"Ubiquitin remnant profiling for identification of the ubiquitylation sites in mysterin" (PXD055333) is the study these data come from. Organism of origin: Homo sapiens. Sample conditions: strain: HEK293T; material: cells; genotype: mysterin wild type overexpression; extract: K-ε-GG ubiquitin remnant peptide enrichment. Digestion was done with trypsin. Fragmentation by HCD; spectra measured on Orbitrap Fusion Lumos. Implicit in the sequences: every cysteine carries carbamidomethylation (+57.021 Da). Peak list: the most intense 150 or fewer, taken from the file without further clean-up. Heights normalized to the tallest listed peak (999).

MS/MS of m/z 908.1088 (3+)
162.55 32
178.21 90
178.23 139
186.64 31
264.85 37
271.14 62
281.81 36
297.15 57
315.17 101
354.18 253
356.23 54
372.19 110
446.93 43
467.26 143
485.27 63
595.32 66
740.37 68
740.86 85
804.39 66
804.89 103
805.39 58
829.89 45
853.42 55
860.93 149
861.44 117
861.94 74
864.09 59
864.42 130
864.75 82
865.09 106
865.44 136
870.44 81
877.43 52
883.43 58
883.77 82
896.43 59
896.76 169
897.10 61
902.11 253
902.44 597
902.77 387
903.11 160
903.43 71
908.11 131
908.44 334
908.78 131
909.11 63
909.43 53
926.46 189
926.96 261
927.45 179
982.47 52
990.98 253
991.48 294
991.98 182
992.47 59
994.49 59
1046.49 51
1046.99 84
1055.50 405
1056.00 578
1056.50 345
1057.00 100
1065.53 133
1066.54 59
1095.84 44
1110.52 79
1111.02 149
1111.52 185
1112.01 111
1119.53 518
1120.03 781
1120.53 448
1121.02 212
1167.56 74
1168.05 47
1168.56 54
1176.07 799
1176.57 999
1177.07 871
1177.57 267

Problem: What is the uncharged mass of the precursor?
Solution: A neutral mass of 2721.305 Da follows from (m/z − 1.00728) × 3.

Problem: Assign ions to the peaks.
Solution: 354.18 = b2-18; 356.23 = internal K[GG]L; 372.19 = b2; 467.26 = b3-18; 485.27 = b3; 595.32 = b4-18; 740.37 = y12^2; 740.86 = y12^2 13C; 804.39 = y13^2; 804.89 = y13^2 13C; 805.39 = y13^2 13C2; 860.93 = y14^2; 861.44 = y14^2 13C; 861.94 = y14^2 13C2; 865.09 = y20^3; 865.44 = y7; 902.11 = prec-18^3; 902.44 = prec-17^3; 902.77 = prec-17^3 13C; 903.11 = prec-17^3 13C2; 908.11 = prec^3; 908.44 = prec^3 13C; 908.78 = prec^3 13C2; 909.11 = prec^3 13C3; 926.46 = y15^2; 926.96 = y15^2 13C; 927.45 = y15^2 13C2; 982.47 = y16-17^2; 990.98 = y16^2; 991.48 = y16^2 13C; 991.98 = y16^2 13C2; 994.49 = y8; 1046.49 = y17-18^2; 1046.99 = y17-17^2; 1055.50 = y17^2; 1056.00 = y17^2 13C; 1056.50 = y17^2 13C2; 1057.00 = y17^2 13C3; 1065.53 = y9; 1066.54 = y9 13C; 1110.52 = y18-18^2; 1111.02 = y18-17^2; 1111.52 = y18-17^2 13C; 1119.53 = y18^2; 1120.03 = y18^2 13C; 1120.53 = y18^2 13C2; 1121.02 = y18^2 13C3; 1167.56 = y19-17^2; 1168.05 = y19-17^2 13C; 1168.56 = y19-17^2 13C2; 1176.07 = y19^2; 1176.57 = y19^2 13C; 1177.07 = y19^2 13C2; 1177.57 = y19^2 13C3

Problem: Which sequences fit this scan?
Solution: EK[GG]LQEEMLQREEAENTLQSFR (0.99)